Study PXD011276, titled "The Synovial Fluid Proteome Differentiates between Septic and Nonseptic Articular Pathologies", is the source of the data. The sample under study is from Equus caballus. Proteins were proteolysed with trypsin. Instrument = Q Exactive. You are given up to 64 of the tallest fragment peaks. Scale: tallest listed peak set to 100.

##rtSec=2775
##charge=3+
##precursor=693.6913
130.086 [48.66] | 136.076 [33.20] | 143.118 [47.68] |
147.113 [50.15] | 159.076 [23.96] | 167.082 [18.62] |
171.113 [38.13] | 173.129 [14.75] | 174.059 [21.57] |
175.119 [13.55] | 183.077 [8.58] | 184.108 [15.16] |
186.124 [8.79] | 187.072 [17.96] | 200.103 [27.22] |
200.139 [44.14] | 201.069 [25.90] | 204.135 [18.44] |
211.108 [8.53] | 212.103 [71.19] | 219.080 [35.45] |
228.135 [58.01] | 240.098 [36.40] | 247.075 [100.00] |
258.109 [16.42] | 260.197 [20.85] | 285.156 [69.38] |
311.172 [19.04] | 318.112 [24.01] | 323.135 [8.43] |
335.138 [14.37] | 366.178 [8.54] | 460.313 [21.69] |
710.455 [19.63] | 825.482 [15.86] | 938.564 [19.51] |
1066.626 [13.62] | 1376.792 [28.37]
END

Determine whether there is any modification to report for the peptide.
No, there is none to report.

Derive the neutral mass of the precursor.
Evaluating 3 × (m/z − 1.00728) gives 2078.052 Da.

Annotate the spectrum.
247.08: b2
147.11: y1
130.09: y1-17
219.08: a2
1376.79: y12
318.11: b3
460.31: y4
260.20: y2
710.46: y6
938.56: y8
311.17: int. PNV
825.48: y7
1066.63: y9
366.18: int. LDH

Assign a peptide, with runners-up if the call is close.
MDAQQEPNVQLDHLSLLK (high, 99%)

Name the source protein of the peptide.
Nucleobindin-1 (NUCB1, A0A3Q2KN19), residues 136 to 153.